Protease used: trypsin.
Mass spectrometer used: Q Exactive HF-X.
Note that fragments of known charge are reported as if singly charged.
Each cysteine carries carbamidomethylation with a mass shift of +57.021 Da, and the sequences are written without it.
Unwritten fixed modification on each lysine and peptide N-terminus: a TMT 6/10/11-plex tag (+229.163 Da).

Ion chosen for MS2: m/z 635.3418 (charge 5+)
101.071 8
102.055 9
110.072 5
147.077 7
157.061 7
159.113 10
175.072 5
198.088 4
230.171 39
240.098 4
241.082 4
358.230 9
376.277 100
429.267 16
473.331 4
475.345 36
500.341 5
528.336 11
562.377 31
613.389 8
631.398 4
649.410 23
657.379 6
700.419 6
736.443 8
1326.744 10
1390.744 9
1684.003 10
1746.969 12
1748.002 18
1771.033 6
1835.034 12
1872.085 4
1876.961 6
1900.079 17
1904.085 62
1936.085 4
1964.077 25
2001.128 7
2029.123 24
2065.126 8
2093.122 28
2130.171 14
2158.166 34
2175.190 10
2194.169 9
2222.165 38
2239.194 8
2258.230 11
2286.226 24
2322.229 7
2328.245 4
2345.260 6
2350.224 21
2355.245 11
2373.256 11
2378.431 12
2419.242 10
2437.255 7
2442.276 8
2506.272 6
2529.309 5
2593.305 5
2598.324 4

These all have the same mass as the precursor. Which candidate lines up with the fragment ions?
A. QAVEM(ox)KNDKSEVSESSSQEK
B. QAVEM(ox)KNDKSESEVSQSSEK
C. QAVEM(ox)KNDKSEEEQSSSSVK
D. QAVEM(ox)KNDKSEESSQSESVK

Candidate C: QAVEM(ox)KNDKSEEEQSSSSVK. Matched b and y ions stand at 9 for A, 9 for B, 17 for C and 12 for D.

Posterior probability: 99%
Matched peaks: 376.277 y1, 230.171 intact tag, 2222.165 b13, 475.345 y2, 2158.166 b13-CH4SO, 562.377 y3, 2093.122 b12, 1964.077 b11, 2029.123 b12-CH4SO, 2286.226 b14-CH4SO, 649.410 y4, 2350.224 b14, 1748.002 b9, 1900.079 b11-CH4SO, 429.267 b2, 1835.034 b10, 528.336 b3, 2373.256 b15-CH4SO, 1326.744 b8-CH4SO, 2419.242 b15-H2O, 1684.003 b9-CH4SO, 2194.169 a13, 102.055 imm. E, 358.230 b1, 1390.744 b8, 2065.126 a12, 736.443 y5, 101.071 imm. Q, 147.077 int SS-CO, 2322.229 a14, 157.061 int SS-H2O, 2437.255 b15, 657.379 b4, 2506.272 b16-H2O, 1771.033 b10-CH4SO, 500.341 a3, 175.072 int SS, 2593.305 b17-H2O, 631.398 y4-H2O, 1936.085 a11